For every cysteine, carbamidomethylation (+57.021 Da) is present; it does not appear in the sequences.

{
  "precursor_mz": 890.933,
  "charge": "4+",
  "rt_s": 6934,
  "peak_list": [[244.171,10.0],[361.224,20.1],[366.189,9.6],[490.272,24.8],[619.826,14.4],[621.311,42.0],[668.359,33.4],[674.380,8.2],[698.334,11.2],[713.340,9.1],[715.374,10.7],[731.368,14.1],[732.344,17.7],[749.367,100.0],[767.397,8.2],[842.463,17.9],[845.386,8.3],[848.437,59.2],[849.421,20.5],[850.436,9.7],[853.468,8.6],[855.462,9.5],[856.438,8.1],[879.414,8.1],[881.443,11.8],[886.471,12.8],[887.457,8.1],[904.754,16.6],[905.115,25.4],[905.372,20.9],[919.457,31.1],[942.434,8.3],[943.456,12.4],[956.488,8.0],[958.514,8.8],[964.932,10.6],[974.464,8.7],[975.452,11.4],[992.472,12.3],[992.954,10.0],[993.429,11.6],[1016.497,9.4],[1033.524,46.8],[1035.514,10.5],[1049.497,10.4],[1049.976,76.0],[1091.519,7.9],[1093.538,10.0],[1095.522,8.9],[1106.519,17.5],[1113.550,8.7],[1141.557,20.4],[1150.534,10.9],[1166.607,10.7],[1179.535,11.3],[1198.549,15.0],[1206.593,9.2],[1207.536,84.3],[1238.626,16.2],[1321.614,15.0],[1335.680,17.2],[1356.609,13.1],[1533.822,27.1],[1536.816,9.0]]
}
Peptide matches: unassigned
Precursor neutral mass: 3559.703 Da

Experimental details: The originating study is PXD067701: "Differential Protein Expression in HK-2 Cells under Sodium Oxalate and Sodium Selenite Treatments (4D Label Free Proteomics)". Sample: Homo sapiens. The sample: strain: HK-2; material: cells. The sample was digested using trypsin. Fragmentation by HCD; spectra measured on Q Exactive.